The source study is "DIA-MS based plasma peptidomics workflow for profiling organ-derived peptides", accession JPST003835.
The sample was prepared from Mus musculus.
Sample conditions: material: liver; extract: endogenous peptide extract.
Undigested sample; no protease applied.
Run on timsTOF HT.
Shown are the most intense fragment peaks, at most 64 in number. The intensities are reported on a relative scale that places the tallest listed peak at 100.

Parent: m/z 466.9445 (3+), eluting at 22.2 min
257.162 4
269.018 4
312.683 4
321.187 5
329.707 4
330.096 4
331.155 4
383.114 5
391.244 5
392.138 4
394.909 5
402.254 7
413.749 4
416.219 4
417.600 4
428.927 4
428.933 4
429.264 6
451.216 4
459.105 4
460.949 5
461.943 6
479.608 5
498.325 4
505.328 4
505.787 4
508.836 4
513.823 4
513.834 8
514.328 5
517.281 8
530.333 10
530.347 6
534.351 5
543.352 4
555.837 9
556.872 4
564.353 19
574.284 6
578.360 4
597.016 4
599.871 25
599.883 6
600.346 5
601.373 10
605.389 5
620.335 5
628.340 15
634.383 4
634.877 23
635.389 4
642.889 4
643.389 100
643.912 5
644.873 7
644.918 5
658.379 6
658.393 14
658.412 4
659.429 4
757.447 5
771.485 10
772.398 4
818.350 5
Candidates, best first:
1) [Acetyl]-ASATRVIQKLRN (confidence 99%)
Chemical formula: C59H107N21O18 | Calculated monoisotopic mass: 1397.8103 Da | Precursor mass error: +1.0 ppm | Explained intensity: 55% | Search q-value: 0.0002 | Taxon: Mus musculus | Neutral mass: 1397.812 Da | Residues the ladder does not order: R5-V6, R11-N12
Interpreted peaks: 257.162 y4-NH3 2+, 321.187 y5-NH3 2+, 329.707 y5 2+, 402.254 y3, 429.264 y11 3+, 460.949 precursor-H2O 3+, 513.834 y8 2+, 530.347 y4, 555.837 b10 2+, 564.353 y9 2+, 599.871 y10 2+, 600.346 a6, 628.340 b6, 634.383 y11-H2O 2+, 634.877 y11-NH3 2+, 643.389 y11 2+, 658.393 y5, 771.485 y6